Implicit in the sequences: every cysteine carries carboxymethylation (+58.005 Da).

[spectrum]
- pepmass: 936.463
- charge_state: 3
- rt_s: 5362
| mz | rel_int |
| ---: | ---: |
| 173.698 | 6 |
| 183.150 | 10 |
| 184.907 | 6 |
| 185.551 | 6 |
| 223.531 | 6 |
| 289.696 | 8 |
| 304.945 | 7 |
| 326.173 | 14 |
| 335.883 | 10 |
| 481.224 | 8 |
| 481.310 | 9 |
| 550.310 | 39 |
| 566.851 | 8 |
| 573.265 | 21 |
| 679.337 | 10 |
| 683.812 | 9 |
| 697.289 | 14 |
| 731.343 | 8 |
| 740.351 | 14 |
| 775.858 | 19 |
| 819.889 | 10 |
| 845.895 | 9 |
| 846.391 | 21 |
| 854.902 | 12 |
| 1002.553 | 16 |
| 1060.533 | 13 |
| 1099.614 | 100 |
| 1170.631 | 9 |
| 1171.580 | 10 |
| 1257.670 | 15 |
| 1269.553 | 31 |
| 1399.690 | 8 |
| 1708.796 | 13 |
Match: SREEAPPGDQSDPLASAPPILGGWFGR (90%)
Molecular formula: C124H187N35O40; Calculated mass: 2806.3675 Da; Matched intensity: 75%; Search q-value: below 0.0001; Taxon: Mus musculus; Observed mass: 2806.367 Da; Residues the ladder does not order: S1-A5, P6-D12, P19-L21, G22-R27
Peak annotations: 326.173 (DPL internal), 550.310 (y10 2+), 573.265 (b5), 679.337 (y6), 683.812 (b13 2+), 731.343 (b14-H2O 2+), 740.351 (b14 2+), 775.858 (b15 2+), 845.895 (b17-H2O 2+), 846.391 (b17-NH3 2+), 854.902 (b17 2+), 1002.553 (y9), 1060.533 (y21-H2O 2+), 1099.614 (y10), 1170.631 (y11), 1257.670 (y12), 1269.553 (b12), 1708.796 (b17)

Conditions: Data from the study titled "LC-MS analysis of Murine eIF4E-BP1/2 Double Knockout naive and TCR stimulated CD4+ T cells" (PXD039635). Species: Mus musculus. Sorted naive CD4+ T cells lysed in RIPA, run into a stacking gel band, reduced, alkylated, trypsin digested; nanoLC (C18, 3 h gradient) on Orbitrap Fusion, HCD. Sample details: material: CD4+ T cells. Enzyme: trypsin. The spectra were recorded on Orbitrap Fusion.